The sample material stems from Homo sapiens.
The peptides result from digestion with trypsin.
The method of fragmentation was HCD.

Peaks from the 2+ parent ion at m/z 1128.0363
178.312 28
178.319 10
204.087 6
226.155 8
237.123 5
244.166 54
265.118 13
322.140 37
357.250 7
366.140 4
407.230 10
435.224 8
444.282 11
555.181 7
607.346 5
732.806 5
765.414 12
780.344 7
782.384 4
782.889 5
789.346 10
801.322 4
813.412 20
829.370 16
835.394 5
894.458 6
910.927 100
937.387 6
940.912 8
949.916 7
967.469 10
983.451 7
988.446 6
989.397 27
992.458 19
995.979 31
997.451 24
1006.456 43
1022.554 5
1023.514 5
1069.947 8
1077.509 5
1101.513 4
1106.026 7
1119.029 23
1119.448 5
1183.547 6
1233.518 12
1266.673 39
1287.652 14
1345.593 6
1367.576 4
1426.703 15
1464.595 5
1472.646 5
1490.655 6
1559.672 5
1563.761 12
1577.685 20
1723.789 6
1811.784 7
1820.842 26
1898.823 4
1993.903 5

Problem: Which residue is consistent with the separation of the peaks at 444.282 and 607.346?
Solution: Gap: 163.064 | Match: tyrosine (Y) | Residue mass: 163.063

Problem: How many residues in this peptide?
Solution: The peptide has 19 residues.

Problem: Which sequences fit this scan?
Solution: {"TYGLPC[+57.0215]HC[+57.0215]PFKEGTYSLPK": "almost certain"}

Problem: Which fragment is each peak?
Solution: 910.93 y15 2+, 244.17 y2, 1006.46 b17 2+, 1266.67 y11, 322.14 b3, 995.98 y17 2+, 989.40 b8, 1820.84 y15, 997.45 b17-H2O 2+, 1119.03 precursor-H2O 2+, 829.37 b7, 1426.70 y12, 265.12 b2, 1233.52 b10, 765.41 y7, 1563.76 y13, 444.28 y4, 967.47 y16 2+, 407.23 a4, 226.16 y2-H2O, 435.22 b4, 940.91 b16-H2O 2+, 357.25 y3, 555.18 int. PC[+57.0215]HC[+57.0215], 1811.78 b15, 949.92 b16 2+, 1490.66 b12, 894.46 y8, 1723.79 y14, 782.89 y13 2+ M+1, 1077.51 y18 2+, 1472.65 b12-H2O, 1022.55 y9, 237.12 a2, 607.35 y5, 1993.90 b17-H2O, 1898.82 b16, 782.38 y13 2+

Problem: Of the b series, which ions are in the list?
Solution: b2, b3, b4, b7, b8, b10, b12, b15, b16 and b17.